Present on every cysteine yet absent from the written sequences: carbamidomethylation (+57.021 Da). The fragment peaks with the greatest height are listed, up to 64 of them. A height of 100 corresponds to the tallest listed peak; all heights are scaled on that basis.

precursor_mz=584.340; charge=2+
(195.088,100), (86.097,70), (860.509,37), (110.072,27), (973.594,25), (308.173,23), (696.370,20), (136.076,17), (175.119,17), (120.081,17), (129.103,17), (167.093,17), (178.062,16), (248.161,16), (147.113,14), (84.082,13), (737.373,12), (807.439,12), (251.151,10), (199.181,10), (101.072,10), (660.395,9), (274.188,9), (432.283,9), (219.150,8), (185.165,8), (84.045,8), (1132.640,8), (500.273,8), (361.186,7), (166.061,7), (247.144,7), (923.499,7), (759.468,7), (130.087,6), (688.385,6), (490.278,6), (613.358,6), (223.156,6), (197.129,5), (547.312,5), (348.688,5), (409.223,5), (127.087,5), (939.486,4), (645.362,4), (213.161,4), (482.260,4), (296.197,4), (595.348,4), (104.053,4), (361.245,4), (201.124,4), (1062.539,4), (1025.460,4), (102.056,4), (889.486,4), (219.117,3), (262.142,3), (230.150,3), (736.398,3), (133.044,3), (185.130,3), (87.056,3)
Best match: GHITVLDAITK
Confidence: 99%
PTMs: none
Formula: C52H90N14O16
Calculated mass: 1166.6659 Da
Share of listed intensity explained: 64%
Bond coverage: 9 of 10
Protein: Glycosyltransferase family 4 protein (HWQ14_12980, A0A7H8UF14)
Residues: 196-206
Stretches of unproven order: G1-H2
Annotation: y1 +K = 147.113 | y2 +T = 248.161 | y3 +I = 361.245 | y4 +A = 432.283 | y5 +D = 547.312 | y6 +L = 660.395 | y7 +V = 759.468 | y8 +T = 860.509 | y9 +I = 973.594 | b2 +GH = 195.088 | b3 +I = 308.173 | b4 +T = 409.223 | b7 +VLD = 736.398 | b8 +A = 807.439 | y1-H2O = 129.103 | y1-NH3 = 130.087 | y2-H2O = 230.150 | b5-H2O = 490.278 | a2 = 167.093 | internal AI = 185.130 | internal VL-CO = 185.165 | internal TV = 201.124 | internal VL = 213.161 | internal HI-CO = 223.156 | internal HI = 251.151 | immonium K-NH3 = 84.082 | immonium L/I = 86.097 | immonium H = 110.072

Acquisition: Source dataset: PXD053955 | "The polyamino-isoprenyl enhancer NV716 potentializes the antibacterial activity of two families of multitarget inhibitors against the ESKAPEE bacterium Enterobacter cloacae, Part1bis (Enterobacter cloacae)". The sample was sourced from Enterobacter cloacae. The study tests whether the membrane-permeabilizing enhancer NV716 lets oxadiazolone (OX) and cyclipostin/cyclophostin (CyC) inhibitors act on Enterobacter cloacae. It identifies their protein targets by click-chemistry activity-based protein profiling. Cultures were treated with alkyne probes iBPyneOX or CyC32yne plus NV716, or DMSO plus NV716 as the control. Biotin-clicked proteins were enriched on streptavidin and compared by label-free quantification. Sample conditions: strain: ATCC 23355; material: cell lysate; extract: streptavidin enrichment of click-labelled proteins. Enzymatic digestion was performed using trypsin. Spectra from Q Exactive Plus. Charge deconvolution was applied to those fragments whose charge was readable.